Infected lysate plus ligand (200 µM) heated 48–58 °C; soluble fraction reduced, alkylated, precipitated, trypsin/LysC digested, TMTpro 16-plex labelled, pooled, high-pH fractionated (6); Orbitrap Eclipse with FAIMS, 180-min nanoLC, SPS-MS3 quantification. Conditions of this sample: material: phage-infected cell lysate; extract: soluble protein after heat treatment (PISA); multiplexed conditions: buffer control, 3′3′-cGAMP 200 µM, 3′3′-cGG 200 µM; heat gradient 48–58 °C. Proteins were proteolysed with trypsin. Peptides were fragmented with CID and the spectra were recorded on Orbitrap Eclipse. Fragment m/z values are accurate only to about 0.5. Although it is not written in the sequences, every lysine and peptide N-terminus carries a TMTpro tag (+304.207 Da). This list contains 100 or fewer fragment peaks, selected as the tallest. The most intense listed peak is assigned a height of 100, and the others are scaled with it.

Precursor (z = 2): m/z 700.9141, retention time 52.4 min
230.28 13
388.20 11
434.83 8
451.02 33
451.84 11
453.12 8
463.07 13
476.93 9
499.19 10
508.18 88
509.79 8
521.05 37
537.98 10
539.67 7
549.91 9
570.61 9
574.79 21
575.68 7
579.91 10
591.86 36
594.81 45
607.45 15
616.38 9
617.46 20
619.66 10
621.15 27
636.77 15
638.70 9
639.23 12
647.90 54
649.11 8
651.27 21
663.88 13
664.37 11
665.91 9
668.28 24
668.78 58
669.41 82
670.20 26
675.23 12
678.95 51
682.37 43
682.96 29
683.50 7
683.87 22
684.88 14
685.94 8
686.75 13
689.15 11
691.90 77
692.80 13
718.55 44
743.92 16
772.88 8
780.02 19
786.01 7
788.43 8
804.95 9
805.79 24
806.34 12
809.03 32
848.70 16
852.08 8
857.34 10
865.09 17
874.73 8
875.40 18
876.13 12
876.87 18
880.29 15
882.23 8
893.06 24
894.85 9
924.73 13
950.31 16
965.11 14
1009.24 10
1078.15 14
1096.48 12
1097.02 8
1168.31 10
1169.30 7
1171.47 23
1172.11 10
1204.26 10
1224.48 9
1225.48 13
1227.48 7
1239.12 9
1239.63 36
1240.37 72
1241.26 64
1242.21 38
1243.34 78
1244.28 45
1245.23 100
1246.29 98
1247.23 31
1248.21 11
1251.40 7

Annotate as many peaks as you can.
  451.02 y1 +K
  508.18 y2 +G
  809.03 y5 +TLS
  880.29 y6 +A
  1009.24 y7 +E
  521.05 b2 +SE
  591.86 b3 +A
  806.34 b5 +TL
  893.06 b6 +S
  950.31 b7 +G
  691.90 precursor-18^2
  451.84 y1+i

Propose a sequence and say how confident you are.
SEATLSGK, probable, 95%

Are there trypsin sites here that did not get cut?
No, none.

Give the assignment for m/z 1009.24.
m/z: 1009.24 | Ion: y7 | Description: the last 7 residues (EATLSGK), charge 1+

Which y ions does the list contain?
y1, y2, y5, y6 and y7.